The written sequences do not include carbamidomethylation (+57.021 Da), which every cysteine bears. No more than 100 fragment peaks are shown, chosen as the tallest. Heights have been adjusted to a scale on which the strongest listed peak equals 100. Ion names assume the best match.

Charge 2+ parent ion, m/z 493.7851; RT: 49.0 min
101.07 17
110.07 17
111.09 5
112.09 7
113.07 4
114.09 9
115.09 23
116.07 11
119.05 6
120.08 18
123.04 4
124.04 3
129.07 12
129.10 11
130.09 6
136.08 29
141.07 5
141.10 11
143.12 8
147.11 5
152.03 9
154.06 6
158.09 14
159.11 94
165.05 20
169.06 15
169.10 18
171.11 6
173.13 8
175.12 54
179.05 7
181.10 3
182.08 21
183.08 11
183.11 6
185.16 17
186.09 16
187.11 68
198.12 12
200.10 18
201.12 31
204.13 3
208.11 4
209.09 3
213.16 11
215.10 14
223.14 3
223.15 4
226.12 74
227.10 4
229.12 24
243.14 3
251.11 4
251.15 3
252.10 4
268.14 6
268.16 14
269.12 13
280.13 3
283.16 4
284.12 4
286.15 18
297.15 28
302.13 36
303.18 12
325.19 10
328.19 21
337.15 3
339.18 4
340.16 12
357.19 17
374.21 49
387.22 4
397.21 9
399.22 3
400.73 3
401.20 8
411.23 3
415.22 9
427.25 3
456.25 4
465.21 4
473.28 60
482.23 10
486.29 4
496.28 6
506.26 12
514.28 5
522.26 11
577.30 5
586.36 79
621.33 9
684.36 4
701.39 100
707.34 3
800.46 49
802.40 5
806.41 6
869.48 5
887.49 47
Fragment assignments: {"175.12": "y1", "303.18": "y2", "374.21": "y3", "473.28": "y4", "586.36": "y5", "701.39": "y6", "800.46": "y7", "400.73": "y7++", "887.49": "y8", "187.11": "b2", "401.20": "b4", "514.28": "b5", "158.09": "y1-NH3", "286.15": "y2-NH3", "357.19": "y3-NH3", "456.25": "y4-NH3", "684.36": "y6-NH3", "869.48": "y8-H2O", "169.10": "b2-H2O", "268.16": "b3-H2O", "496.28": "b5-H2O", "159.11": "a2", "486.29": "a5", "143.12": "int. VA-CO", "171.11": "int. VA", "185.16": "int. LV-CO", "200.10": "int. AQ", "201.12": "int. DL-CO", "213.16": "int. LV", "215.10": "int. VD", "229.12": "int. DL", "284.12": "int. SVD-H2O", "302.13": "int. SVD", "328.19": "int. VDL", "399.22": "int. DLVA", "415.22": "int. SVDL", "427.25": "int. VDLV", "101.07": "immonium Q", "112.09": "immonium R-NH3"}
Possible peptides:
  VSVDLVAQR - 99%
Elemental formula: C42H75N13O14
Monoisotopic mass: 985.5556 Da
Mass error: +0.0 ppm
Share of listed intensity explained: 62%
Cleavages seen: 8 of 8
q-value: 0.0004

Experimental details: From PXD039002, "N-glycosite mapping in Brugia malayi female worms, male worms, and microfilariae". Organism of origin: Brugia malayi. Experimental condition: material: microfilariae; time: microfilariae; treatment: PNGase F deglycosylation in 18O water; extract: total tryptic peptides (no enrichment). Peptides were produced with trypsin as the protease. The spectra come from Q Exactive, and fragmentation was by HCD.